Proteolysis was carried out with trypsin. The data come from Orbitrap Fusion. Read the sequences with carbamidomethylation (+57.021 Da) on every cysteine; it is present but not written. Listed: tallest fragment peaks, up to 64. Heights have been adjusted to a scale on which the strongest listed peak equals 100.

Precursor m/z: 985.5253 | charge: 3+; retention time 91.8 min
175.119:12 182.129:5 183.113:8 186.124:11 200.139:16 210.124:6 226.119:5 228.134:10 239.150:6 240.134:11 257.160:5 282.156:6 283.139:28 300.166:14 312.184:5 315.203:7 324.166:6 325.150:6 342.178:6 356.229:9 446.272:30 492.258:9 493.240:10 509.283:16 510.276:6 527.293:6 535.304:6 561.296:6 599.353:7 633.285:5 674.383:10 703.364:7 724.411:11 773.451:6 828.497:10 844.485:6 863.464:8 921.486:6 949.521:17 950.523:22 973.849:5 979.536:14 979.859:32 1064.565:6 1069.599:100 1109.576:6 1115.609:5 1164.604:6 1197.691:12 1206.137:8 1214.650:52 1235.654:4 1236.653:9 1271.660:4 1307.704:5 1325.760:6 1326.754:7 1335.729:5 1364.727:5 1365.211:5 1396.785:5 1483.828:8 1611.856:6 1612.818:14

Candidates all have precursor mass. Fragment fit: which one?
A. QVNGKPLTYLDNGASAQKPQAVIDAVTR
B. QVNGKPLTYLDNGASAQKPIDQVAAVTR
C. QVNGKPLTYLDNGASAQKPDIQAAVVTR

A: QVNGKPLTYLDNGASAQKPQAVIDAVTR. For the b and y ions, the match counts are 19 for A, 16 for B and 15 for C.

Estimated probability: 99%
Annotation:
1069.599	y10
1214.650	y23(2+)
979.859	precursor-17(3+)
446.272	y4
509.283	b5-18
200.139	a2
979.536	precursor-18(3+)
300.166	int NGK
175.119	y1
1197.691	y11
186.124	int GK
228.134	b2
674.383	y6
1483.828	y14
863.464	y17(2+)
1206.137	y23-17(2+)
703.364	int PLTYLD
1326.754	y12 13C
599.353	y11(2+)
1325.760	y12
535.304	y10(2+)
342.178	b3
527.293	b5
210.124	b2-18
325.150	b3-17
1109.576	y21(2+)
844.485	y8
773.451	y7
324.166	b3-18
561.296	y5
1396.785	y13
226.119	int PQ
257.160	int QK
Apparently also in the isolation window: DAVAFEVATNPGAPAGPLNR, 2+, precursor 984.00. Ions: b6 633.285, y7 724.411, y10 949.521, y12 1164.604, y13 1235.654